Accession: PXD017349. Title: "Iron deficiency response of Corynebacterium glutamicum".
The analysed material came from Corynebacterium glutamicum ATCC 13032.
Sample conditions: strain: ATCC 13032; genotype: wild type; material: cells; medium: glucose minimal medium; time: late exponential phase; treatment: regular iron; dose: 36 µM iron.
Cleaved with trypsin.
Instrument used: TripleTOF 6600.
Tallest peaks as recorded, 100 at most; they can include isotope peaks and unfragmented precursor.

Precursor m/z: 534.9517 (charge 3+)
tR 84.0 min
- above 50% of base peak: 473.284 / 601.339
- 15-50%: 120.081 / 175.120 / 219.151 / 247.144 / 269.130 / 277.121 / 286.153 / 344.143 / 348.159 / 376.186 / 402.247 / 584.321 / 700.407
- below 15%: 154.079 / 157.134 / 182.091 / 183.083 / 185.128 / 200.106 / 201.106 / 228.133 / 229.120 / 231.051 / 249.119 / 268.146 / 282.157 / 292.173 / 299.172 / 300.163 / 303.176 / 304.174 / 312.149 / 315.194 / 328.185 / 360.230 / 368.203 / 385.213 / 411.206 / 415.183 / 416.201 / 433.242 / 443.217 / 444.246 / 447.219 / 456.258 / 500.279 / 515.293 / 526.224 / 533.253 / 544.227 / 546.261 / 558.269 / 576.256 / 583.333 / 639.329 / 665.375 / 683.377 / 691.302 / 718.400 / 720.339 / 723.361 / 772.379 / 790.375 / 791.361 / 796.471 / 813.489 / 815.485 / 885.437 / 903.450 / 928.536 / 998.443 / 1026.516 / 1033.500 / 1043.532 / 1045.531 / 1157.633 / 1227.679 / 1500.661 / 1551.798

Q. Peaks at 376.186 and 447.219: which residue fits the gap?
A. That is a gap of 71.033, so it matches alanine (A) (residue mass 71.037).

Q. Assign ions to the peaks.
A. 601.339 y5 | 473.284 y4 | 120.081 imm F | 175.120 y1 | 219.151 a2 | 700.407 y6 | 584.321 y5-NH3 | 344.143 int(LDD) | 247.144 b2 | 286.153 y2-NH3 | 402.247 y3 | 376.186 b3 | 277.121 int(FE) | 415.183 int(ALDD) | 303.176 y2 | 157.134 int(AL-CO) | 185.128 int(AL) | 228.133 int(VQ) | 299.172 int(VQA) | 229.120 int(LD) | 813.489 y7 | 447.219 b4 | 456.258 y4-NH3 | 683.377 y6-NH3 | 328.185 int(DLV) | 443.217 int(DDLV) | 385.213 y3-NH3 | 928.536 y8 | 1043.532 y9 | 885.437 b8-H2O | 790.375 b7 | 796.471 y7-NH3 | 903.450 b8 | 1026.516 y9-NH3 | 1227.679 y11

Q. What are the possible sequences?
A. VFEALDDLVQAVQR, almost certain